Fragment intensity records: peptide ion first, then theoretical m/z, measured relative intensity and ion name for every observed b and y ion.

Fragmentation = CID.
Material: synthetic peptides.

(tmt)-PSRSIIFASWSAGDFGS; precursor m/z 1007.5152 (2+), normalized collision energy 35
551.335 : 2% b8^2+
553.225 : 1% y6
570.356 : 1% b3
594.851 : 3% b9^2+
640.257 : 3% y7
657.388 : 2% b4
687.890 : 3% b10^2+
731.406 : 8% b11^2+
766.925 : 7% b12^2+
770.472 : 4% b5
795.435 : 7% b13^2+
826.337 : 3% y8
844.407 : 4% y16^2+
852.949 : 100% b14^2+
883.556 : 12% b6
913.369 : 5% y9
926.483 : 23% b15^2+
954.994 : 20% b16^2+
984.406 : 2% y10
1030.625 : 7% b7
1101.662 : 10% b8
1131.474 : 2% y11
1188.694 : 6% b9
1374.773 : 7% b10
1461.805 : 3% b11
1532.842 : 2% b12
1589.864 : 1% b13

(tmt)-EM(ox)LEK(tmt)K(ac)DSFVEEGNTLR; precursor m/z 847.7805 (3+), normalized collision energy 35
288.203 : 1% y2
345.182 : 1% y6^2+
359.213 : 8% b1
389.251 : 2% y3
503.294 : 1% y4
506.248 : 3% b2
553.320 : 6% b5^2+
560.315 : 28% y5
576.288 : 1% y10^2+
619.332 : 2% b3
633.802 : 2% y11^2+
638.373 : 10% b6^2+
689.358 : 24% y6
695.886 : 79% b7^2+
718.854 : 3% y12^2+
739.402 : 9% b8^2+
748.375 : 8% b4
812.936 : 29% b9^2+
818.400 : 12% y7
862.471 : 15% b10^2+
897.483 : 34% y13^2+
917.469 : 13% y8
926.992 : 28% b11^2+
962.005 : 10% y14^2+
991.513 : 24% b12^2+
1018.547 : 10% y15^2+
1020.024 : 8% b13^2+
1064.537 : 9% y9
1077.045 : 8% b14^2+
1092.064 : 9% y16^2+
1105.633 : 5% b5
1127.569 : 7% b15^2+
1151.569 : 100% y10
1184.111 : 13% b16^2+
1266.596 : 8% y11
1390.765 : 1% b7
1436.702 : 3% y12

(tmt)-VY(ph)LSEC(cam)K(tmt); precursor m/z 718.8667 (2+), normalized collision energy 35
329.239 : 42% b1
376.276 : 41% y1
536.306 : 100% y2
554.751 : 2% y6^2+
572.268 : 35% b2
665.349 : 34% y3
685.352 : 36% b3
752.381 : 54% y4
772.384 : 8% b4
865.465 : 34% y5
901.427 : 53% b5
1061.458 : 20% b6
1108.495 : 54% y6

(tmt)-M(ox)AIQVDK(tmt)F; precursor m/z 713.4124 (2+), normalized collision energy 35
377.206 : 8% b1
448.243 : 8% b2
523.344 : 100% y2
525.313 : 2% y7^2+
561.327 : 11% b3
630.873 : 37% b7^2+
638.371 : 16% y3
689.385 : 8% b4
737.440 : 11% y4
788.454 : 10% b5
865.498 : 19% y5
903.481 : 59% b6
978.582 : 15% y6
1049.619 : 17% y7

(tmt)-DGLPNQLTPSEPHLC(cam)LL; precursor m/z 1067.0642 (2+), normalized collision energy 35
345.197 : 15% b1
402.219 : 5% b2
405.217 : 1% y3
484.747 : 2% y8^2+
515.303 : 26% b3
518.301 : 2% y4
583.797 : 1% y10^2+
612.355 : 2% b4
655.360 : 6% y5
704.369 : 2% y12^2+
726.398 : 7% b5
752.412 : 63% y6
761.390 : 7% y13^2+
808.418 : 55% b13^2+
809.917 : 5% y14^2+
854.457 : 29% b6
864.960 : 21% b14^2+
866.459 : 14% y15^2+
881.455 : 13% y7
894.969 : 31% y16^2+
944.975 : 91% b15^2+
967.541 : 44% b7
968.487 : 20% y8
1001.517 : 100% b16^2+
1068.589 : 13% b8
1165.641 : 3% b9
1166.587 : 19% y10
1252.673 : 9% b10
1279.672 : 8% y11
1381.716 : 79% b11
1478.769 : 2% b12
1521.773 : 5% y13
1615.828 : 5% b13
1618.826 : 19% y14
1728.912 : 2% b14
1731.910 : 1% y15
1788.931 : 9% y16

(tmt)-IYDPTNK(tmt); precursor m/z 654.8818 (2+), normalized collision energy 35
343.254 : 9% b1
344.713 : 1% y4^2+
376.276 : 4% y1
490.319 : 3% y2
506.318 : 6% b2
591.366 : 1% y3
621.345 : 98% b3
688.419 : 100% y4
803.446 : 6% y5
933.488 : 2% b6
966.509 : 12% y6

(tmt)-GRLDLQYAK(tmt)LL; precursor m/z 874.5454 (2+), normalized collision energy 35
287.192 : 1% b1
443.293 : 10% b2
456.777 : 2% b6^2+
538.309 : 2% b7^2+
539.347 : 2% y7^2+
556.377 : 6% b3
573.827 : 12% b8^2+
602.444 : 15% y3
653.403 : 3% y9^2+
671.404 : 100% b4
673.481 : 16% y4
731.453 : 8% y10^2+
752.456 : 96% b9^2+
784.488 : 8% b5
808.998 : 67% b10^2+
836.544 : 16% y5
912.546 : 9% b6
964.603 : 12% y6
1075.610 : 9% b7
1077.687 : 92% y7
1146.647 : 14% b8
1192.714 : 9% y8
1305.798 : 10% y9
1461.899 : 2% y10